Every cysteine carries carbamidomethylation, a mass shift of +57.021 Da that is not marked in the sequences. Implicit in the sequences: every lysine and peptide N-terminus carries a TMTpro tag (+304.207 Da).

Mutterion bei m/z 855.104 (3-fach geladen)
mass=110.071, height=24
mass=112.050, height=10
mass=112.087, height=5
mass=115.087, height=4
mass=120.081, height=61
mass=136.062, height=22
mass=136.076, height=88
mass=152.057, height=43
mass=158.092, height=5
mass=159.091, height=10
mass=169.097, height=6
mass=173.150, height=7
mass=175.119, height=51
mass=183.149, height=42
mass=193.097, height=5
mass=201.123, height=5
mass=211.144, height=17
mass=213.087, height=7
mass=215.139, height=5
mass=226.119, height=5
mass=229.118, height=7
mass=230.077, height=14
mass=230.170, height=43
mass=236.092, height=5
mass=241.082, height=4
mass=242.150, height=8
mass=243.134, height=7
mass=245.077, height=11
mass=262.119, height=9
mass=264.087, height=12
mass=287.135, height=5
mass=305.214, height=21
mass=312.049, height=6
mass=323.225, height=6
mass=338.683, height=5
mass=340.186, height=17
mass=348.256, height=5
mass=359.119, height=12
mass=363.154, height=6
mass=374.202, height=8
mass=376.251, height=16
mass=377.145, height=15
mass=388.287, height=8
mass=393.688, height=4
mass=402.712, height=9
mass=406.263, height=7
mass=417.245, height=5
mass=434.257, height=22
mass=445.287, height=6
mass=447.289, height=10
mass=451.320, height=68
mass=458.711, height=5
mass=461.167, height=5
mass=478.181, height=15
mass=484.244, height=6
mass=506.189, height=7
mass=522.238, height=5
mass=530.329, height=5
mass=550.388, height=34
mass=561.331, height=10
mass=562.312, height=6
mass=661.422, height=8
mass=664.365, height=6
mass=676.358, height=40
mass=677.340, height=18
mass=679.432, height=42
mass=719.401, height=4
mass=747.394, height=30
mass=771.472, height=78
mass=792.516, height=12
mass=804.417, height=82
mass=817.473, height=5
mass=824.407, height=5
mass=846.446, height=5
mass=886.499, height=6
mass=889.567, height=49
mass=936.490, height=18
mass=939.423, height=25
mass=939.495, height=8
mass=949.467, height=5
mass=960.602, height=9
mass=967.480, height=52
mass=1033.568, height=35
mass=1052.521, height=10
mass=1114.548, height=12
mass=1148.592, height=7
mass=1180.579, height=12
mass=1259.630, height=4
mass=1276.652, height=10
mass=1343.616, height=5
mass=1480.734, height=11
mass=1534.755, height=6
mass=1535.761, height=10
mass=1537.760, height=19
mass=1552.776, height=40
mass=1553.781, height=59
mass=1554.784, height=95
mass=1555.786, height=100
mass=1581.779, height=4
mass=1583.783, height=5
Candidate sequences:
#1 AANDAGYFNDEMAPIEVK (prob. 99%)
Calculated monoisotopic mass: 2562.2921 Da
Share of listed intensity explained: 39%
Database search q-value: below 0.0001
Protein: 3-ketoacyl-CoA thiolase, mitochondrial (ACAA2, P42765)
Residues: 192-209
Annotation: immonium Y 136.076, b6 804.417, y1 451.320, immonium F 120.081, b7 967.480, y5 889.567, y3 679.432, b4 676.358, y2 550.388, b5 747.394, tag ion 305.214, internal-PIE 340.186, b1 376.251, internal-FND 377.145, b8 1114.548, y4 792.516, internal-NDE 359.119, b2 447.289, b3 561.331, y6 960.602, y3-H2O 661.422, internal-FNDE 506.189, y5^2+ 445.287, a1 348.256, b10 1343.616, b7-H2O 949.467, a5 719.401

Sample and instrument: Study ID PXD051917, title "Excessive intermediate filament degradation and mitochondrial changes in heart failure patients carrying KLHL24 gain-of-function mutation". Species of origin: Homo sapiens. Cleavage enzyme: trypsin. MS2 spectra: HCD, acquired on Orbitrap Exploris 480.